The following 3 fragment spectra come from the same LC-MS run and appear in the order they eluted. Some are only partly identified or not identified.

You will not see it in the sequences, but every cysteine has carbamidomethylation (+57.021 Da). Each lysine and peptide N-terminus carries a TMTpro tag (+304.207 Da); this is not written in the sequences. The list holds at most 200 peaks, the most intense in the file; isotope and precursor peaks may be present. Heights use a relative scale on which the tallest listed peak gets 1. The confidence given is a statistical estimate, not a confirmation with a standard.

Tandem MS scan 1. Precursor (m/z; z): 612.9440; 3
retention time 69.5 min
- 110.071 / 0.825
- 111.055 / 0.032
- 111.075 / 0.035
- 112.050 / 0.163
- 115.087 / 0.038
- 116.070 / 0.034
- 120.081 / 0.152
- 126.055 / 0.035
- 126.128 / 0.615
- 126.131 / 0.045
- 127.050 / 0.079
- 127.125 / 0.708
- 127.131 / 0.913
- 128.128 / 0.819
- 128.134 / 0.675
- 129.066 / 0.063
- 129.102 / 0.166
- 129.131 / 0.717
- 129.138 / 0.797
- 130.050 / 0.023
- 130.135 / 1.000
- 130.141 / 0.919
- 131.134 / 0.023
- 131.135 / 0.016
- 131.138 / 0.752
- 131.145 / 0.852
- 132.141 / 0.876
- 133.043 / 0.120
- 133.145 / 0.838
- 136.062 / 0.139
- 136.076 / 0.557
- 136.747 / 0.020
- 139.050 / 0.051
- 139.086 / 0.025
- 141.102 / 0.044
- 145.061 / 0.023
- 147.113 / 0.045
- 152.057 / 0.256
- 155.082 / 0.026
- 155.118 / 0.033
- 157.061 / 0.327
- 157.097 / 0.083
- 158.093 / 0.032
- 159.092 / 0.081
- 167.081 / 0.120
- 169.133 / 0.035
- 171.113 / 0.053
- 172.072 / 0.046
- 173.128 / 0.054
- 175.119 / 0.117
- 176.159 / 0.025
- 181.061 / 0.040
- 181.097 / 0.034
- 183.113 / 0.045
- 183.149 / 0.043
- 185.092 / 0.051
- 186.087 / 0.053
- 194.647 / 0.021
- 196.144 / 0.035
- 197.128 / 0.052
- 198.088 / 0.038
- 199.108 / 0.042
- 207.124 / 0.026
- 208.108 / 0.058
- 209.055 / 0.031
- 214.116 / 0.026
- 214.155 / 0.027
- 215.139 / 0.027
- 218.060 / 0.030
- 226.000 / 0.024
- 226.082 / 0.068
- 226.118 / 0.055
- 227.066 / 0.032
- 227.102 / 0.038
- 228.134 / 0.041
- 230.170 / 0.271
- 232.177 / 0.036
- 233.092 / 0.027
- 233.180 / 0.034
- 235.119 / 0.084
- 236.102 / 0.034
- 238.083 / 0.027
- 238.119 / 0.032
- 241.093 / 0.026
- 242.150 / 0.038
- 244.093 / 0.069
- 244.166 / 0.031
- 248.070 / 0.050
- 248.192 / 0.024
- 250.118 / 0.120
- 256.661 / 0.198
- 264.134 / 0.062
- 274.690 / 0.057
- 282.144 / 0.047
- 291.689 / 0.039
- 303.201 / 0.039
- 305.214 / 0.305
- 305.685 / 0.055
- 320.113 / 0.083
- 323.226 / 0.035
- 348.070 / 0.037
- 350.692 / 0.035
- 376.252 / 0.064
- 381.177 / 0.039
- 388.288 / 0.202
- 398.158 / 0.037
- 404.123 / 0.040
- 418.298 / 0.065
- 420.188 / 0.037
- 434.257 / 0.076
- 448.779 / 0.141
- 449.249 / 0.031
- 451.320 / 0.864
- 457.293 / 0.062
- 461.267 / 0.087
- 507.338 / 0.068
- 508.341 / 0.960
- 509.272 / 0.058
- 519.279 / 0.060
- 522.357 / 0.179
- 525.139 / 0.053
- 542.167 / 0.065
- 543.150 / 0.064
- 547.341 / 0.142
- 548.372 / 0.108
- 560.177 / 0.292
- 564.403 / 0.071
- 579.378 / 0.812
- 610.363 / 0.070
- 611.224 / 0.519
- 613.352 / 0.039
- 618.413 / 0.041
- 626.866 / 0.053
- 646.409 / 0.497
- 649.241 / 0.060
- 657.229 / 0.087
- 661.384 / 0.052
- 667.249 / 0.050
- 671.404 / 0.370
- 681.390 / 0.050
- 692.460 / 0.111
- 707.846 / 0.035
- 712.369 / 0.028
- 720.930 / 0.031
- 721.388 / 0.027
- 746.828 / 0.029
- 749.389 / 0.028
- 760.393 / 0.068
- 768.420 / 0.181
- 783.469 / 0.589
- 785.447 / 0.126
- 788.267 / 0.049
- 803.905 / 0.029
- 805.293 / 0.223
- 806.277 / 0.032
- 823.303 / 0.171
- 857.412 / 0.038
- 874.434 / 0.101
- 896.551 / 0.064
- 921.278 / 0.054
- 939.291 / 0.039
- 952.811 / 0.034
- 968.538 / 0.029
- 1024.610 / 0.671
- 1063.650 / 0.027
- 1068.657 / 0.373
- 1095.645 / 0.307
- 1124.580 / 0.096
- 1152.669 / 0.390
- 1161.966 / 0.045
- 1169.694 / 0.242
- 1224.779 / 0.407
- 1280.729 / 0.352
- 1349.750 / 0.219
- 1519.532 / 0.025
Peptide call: no confident match

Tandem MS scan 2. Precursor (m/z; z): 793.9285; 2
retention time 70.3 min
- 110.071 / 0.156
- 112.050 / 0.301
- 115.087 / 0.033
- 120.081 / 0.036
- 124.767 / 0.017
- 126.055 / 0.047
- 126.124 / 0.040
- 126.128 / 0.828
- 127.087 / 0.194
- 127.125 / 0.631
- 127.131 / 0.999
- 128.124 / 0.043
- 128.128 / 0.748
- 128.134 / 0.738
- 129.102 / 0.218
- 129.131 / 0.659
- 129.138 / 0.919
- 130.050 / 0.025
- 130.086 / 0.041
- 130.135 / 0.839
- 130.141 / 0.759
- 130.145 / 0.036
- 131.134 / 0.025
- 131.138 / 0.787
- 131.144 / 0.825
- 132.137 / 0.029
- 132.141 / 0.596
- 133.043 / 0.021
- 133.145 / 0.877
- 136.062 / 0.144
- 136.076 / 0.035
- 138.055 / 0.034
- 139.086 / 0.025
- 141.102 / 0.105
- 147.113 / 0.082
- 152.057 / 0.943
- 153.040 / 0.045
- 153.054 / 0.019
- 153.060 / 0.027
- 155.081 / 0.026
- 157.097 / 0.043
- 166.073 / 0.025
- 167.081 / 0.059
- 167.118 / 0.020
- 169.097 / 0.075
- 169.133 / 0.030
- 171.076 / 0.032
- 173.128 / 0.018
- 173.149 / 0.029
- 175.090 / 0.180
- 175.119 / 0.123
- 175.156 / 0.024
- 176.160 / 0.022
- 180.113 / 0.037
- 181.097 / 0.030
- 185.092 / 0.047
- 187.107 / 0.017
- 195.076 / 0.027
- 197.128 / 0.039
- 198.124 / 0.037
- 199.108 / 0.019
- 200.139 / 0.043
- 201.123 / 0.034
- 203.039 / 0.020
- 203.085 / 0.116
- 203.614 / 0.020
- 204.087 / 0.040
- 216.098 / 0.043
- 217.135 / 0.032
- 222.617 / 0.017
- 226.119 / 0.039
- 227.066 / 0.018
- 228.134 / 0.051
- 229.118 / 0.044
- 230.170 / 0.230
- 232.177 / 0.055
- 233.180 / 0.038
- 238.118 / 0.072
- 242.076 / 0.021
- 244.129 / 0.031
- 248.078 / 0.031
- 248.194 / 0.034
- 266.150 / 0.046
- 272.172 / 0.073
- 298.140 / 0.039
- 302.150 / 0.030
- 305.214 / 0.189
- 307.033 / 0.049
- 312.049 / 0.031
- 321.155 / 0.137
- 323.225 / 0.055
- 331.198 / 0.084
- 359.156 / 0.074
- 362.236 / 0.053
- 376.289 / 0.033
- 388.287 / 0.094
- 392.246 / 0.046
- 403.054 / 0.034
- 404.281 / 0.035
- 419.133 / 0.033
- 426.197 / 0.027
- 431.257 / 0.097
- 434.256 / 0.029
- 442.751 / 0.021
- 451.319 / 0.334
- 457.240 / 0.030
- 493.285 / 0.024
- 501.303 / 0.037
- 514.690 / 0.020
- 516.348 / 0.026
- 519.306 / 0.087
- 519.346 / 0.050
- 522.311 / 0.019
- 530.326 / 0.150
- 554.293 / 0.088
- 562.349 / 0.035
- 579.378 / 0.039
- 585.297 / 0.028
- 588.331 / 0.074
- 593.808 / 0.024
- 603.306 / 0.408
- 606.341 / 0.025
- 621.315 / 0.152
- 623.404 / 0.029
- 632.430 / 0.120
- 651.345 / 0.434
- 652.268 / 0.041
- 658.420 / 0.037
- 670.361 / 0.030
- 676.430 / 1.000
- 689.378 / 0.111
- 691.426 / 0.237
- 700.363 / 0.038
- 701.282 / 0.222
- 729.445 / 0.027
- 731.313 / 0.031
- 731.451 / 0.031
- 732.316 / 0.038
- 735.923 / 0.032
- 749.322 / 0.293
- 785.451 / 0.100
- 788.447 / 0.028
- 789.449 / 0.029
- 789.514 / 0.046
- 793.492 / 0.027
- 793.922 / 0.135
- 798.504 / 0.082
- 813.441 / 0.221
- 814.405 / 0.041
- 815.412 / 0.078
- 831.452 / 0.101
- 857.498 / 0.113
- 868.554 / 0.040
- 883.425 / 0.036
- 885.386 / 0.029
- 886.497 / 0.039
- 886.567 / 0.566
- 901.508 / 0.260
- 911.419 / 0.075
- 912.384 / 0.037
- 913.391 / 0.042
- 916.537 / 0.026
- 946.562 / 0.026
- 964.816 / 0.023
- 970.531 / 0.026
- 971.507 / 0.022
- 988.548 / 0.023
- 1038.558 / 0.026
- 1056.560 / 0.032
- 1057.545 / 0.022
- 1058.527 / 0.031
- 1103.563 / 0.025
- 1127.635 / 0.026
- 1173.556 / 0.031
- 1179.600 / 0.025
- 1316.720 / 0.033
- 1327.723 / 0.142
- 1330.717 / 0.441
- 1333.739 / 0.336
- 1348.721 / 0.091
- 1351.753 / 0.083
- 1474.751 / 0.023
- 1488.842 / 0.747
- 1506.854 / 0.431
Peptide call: GS(ph)GDPLPQK (98%)
Identified fragments: reporter ion at 126.12, reporter ion at 126.13, reporter ion at 127.13, reporter ion at 127.13, reporter ion at 128.12, reporter ion at 128.13, reporter ion at 128.13, reporter ion at 129.13, reporter ion at 129.14, reporter ion at 130.14, reporter ion at 130.14, reporter ion at 130.15, reporter ion at 131.13, reporter ion at 131.14, reporter ion at 131.14, reporter ion at 132.14, reporter ion at 132.14, reporter ion at 133.15, cleaved tag at 305.21, b_1 at 362.24, b_2-H3PO4 at 431.26, y_1 at 451.32, y_6^2+ at 501.30, y_2-NH3 at 562.35, y_2 at 579.38, b_4-H3PO4 at 603.31, y_3-H2O at 658.42, y_3 at 676.43, b_5-H3PO4 at 700.36, b_4 at 701.28, y_4 at 789.51, prec^2+ at 793.92, b_6-H3PO4 at 813.44, a_6 at 883.43, y_5 at 886.57, b_6 at 911.42, b_8-H3PO4 at 1038.56, y_8-H3PO4 at 1127.64

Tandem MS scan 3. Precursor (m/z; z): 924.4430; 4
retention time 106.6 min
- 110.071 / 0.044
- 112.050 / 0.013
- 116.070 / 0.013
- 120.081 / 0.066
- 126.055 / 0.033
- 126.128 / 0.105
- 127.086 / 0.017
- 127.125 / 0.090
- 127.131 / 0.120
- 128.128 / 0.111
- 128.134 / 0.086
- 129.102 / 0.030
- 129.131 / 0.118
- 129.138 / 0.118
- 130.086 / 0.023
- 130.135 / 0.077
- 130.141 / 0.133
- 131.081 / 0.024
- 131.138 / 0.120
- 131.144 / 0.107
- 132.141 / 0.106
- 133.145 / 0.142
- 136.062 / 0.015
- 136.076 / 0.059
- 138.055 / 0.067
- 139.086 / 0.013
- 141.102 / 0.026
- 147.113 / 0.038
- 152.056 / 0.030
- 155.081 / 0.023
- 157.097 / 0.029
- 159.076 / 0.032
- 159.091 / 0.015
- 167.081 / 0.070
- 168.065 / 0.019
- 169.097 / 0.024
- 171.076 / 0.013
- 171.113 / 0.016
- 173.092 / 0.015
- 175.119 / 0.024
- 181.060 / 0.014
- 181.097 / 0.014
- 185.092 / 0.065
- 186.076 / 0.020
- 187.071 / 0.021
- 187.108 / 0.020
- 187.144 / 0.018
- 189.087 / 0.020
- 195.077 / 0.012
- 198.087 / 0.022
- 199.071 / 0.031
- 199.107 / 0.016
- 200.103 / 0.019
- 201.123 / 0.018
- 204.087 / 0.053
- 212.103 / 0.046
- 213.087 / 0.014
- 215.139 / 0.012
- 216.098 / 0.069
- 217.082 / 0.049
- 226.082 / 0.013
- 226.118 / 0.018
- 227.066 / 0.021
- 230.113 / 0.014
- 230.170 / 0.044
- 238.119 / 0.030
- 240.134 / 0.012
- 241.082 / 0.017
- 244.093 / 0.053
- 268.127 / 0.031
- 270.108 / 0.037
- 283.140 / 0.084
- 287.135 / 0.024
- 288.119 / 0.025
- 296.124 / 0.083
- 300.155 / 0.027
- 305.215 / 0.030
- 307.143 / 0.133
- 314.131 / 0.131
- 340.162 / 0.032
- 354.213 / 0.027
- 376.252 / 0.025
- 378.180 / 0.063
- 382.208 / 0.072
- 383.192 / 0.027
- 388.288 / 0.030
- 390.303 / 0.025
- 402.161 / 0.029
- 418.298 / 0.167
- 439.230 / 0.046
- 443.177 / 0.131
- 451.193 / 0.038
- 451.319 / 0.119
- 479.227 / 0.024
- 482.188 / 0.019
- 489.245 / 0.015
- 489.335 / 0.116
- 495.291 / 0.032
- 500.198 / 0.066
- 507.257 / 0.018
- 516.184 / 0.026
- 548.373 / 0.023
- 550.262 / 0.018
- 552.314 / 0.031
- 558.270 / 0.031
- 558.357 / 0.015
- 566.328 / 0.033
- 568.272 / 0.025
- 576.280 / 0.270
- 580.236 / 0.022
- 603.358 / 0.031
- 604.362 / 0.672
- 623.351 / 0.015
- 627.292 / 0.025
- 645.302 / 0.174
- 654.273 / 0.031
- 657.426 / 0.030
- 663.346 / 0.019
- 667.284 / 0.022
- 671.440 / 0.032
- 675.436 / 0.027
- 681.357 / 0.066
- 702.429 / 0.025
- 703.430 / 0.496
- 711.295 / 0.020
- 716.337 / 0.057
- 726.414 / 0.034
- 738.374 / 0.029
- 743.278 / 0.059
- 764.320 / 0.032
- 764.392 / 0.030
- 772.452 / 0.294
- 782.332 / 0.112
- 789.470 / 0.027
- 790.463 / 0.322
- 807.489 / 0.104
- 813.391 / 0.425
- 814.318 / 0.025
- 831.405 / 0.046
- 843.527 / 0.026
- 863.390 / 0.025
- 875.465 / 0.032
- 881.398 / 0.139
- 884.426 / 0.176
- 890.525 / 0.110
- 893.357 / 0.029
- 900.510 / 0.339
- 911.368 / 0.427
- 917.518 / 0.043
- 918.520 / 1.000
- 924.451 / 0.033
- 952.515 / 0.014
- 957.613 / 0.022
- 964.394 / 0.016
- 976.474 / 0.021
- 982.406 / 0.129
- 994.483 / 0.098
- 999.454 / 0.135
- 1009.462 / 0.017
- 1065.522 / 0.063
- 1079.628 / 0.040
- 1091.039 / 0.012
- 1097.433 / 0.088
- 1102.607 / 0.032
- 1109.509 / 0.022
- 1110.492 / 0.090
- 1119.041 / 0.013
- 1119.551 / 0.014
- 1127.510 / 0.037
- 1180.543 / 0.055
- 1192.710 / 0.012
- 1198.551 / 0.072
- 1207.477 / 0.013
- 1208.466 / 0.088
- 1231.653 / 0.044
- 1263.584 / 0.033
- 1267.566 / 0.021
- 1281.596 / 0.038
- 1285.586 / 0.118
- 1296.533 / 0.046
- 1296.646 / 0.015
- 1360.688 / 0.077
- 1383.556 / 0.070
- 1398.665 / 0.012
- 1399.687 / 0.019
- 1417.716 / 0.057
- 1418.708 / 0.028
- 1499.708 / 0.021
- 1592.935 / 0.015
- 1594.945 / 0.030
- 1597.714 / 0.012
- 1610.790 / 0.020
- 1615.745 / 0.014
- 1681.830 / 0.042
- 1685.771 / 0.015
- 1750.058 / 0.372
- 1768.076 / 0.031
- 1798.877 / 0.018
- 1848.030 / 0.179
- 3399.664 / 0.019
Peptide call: unknown

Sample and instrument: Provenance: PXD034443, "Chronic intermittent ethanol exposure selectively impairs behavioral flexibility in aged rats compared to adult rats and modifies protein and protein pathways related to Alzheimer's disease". Species sampled: Rattus norvegicus. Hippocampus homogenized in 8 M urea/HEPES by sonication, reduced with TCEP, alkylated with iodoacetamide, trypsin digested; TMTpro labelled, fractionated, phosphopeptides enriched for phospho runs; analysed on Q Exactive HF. Sample details: material: hippocampus; time: young adult (8 weeks old at start); extract: phosphopeptide enrichment; tmt mix: ethanol gavage and water gavage rats; fraction: 10. Protease for the digest: trypsin. The instrument in this experiment was Q Exactive HF.